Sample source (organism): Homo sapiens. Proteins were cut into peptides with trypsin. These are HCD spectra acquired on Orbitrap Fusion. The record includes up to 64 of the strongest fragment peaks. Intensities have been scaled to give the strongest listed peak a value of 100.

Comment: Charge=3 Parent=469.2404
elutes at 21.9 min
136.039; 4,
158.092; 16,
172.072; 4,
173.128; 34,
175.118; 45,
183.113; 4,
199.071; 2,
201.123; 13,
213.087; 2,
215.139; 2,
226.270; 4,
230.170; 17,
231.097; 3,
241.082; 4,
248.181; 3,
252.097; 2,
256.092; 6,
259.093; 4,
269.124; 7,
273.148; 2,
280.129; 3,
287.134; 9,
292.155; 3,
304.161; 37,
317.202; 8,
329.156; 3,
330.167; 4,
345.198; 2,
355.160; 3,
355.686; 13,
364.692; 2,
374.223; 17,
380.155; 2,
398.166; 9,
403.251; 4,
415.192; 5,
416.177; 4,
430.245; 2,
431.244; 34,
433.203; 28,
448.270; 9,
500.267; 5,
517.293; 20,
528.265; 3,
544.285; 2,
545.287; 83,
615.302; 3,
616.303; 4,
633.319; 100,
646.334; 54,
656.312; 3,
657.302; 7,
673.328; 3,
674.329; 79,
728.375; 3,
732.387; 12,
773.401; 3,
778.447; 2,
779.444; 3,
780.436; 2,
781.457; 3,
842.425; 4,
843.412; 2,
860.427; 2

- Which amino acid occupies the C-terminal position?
  Arginine, R.

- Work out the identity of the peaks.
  {"y5": 633.32, "b4": 545.29, "b5": 674.33, "a5": 646.33, "y1": 175.12, "y2": 304.16, "int(SI-28)": 173.13, "b3": 431.24, "y3": 433.20, "a4": 517.29, "tag ion": 230.17, "b2": 374.22, "y1-17": 158.09, "int(SI)": 201.12, "y6": 732.39, "y2-17": 287.13, "b1": 317.20, "b5-17": 657.30, "y3-18": 415.19, "int(EE)": 259.09, "a3": 403.25, "int(SI-18)": 183.11, "int(EE-18)": 241.08, "y3-17": 416.18, "int(SIE)": 330.17, "int(GN)": 172.07, "b7-18": 842.43, "y5-18": 615.30, "b4-17": 528.27, "b6": 773.40, "int(EE-28)": 231.10, "b7": 860.43}

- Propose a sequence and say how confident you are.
  [+229.1629]-SGGNEVSIEER (near certain)

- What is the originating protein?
  WD repeat-containing protein 43 (WDR43, Q15061), residues 431 to 441.